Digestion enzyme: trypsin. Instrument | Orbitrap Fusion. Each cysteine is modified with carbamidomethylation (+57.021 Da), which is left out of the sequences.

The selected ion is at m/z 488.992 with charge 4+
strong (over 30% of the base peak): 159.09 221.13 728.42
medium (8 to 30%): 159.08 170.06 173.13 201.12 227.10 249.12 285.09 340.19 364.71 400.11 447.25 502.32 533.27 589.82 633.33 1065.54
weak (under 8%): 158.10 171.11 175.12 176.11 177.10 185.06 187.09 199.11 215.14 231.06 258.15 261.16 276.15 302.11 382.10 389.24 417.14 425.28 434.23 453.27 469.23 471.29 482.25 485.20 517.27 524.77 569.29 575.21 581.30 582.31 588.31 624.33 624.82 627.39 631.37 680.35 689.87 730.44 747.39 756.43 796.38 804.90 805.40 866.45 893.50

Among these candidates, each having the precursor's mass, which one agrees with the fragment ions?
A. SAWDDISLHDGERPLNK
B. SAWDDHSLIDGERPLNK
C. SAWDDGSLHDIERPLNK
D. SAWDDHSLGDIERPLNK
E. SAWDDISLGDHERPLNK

SAWDDISLGDHERPLNK, listed as E. Compare the matched b and y ions: 13 for A, 9 for B, 10 for C, 10 for D and 15 for E.

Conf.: 99%
Assignments:
| m/z | ion |
|---|---|
| 261.16 | y2 |
| 471.29 | y4 |
| 627.39 | y5 |
| 756.43 | y6 |
| 893.50 | y7 |
| 447.25 | y7^2+ |
| 1065.54 | y9 |
| 533.27 | y9^2+ |
| 589.82 | y10^2+ |
| 633.33 | y11^2+ |
| 689.87 | y12^2+ |
| 747.39 | y13^2+ |
| 804.90 | y14^2+ |
| 159.08 | b2 |
| 575.21 | b5 |
| 524.77 | y9-NH3^2+ |
| 581.30 | y10-NH3^2+ |
| 624.33 | y11-H2O^2+ |
| 624.82 | y11-NH3^2+ |
| 796.38 | y14-NH3^2+ |
| 258.15 | internal SLG |
| 417.14 | internal WDD |
| 159.09 | Imm-W |
| 805.40 | y14^2+ isotope |